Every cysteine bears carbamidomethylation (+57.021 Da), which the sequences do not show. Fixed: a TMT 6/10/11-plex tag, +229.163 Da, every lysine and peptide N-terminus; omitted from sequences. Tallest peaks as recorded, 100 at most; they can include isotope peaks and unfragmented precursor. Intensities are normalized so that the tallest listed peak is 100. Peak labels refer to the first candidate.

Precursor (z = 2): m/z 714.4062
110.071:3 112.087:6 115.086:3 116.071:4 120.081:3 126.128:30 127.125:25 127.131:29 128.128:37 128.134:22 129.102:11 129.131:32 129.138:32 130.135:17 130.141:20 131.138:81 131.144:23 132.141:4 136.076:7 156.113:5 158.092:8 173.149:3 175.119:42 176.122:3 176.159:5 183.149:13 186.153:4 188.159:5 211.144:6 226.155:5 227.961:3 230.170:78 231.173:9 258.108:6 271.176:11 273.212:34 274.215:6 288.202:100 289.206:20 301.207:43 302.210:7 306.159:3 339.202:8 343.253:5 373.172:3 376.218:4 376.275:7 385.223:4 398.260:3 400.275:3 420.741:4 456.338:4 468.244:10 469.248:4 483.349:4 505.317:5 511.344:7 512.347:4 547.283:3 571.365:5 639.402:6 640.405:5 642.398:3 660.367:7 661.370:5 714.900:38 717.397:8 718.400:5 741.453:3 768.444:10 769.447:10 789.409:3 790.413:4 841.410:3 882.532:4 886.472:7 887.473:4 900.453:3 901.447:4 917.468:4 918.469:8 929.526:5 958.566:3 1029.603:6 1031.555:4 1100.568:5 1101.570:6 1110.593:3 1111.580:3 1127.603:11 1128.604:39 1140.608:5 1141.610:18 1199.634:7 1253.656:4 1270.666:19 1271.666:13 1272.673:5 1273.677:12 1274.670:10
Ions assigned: 175.119: y1, 288.202: y2, 547.283: y5, 660.367: y6, 789.409: y7, 917.468: y8, 1127.603: y10, 301.207: b1, 398.260: b2, 511.344: b3, 639.402: b4, 768.444: b5, 1140.608: b9, 158.092: y1-NH3, 271.176: y2-NH3, 273.212: a1, 483.349: a3, 183.149: int(PI-CO), 211.144: int(PI), 258.108: int(QE), 339.202: int(PIQ), 373.172: int(LGSD), 468.244: int(PIQE), 112.087: Imm-R-NH3, 230.170: whole tag, 126.128: reporter, 127.125: reporter, 127.131: reporter, 128.128: reporter, 128.134: reporter, 129.131: reporter, 129.138: reporter, 130.135: reporter, 130.141: reporter, 131.138: reporter, 131.144: reporter, 132.141: reporter iso1, 176.122: y1 iso1, 231.173: whole tag iso1, 274.215: a1 iso1, 289.206: y2 iso1, 302.210: b1 iso1, 469.248: int(PIQE) iso1, 512.347: b3 iso1, 640.405: b4 iso1, 661.370: y6 iso1
Peptide call: APIQELGSDLR
How sure: almost certain, 99%
Formula: C59[13C]4H107N16[15N]O20; Monoisotopic mass: 1426.7983 Da; Precursor error: -0.3 ppm; Bonds covered: 8 of 10; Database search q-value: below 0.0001; Neutral mass: 1426.798 Da; Residues the ladder does not order: G7-D9

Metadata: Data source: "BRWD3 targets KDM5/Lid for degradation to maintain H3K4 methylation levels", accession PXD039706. Taxon: Drosophila melanogaster. The sample: material: embryos; time: 18-24 h after egg laying; extract: anti-HA immunoprecipitation; mixed conditions: BRWD3-HA IP and Oregon-R control IP, 3 replicates each. Proteins were cut into peptides with trypsin. MS/MS on Orbitrap Fusion, fragmentation by HCD.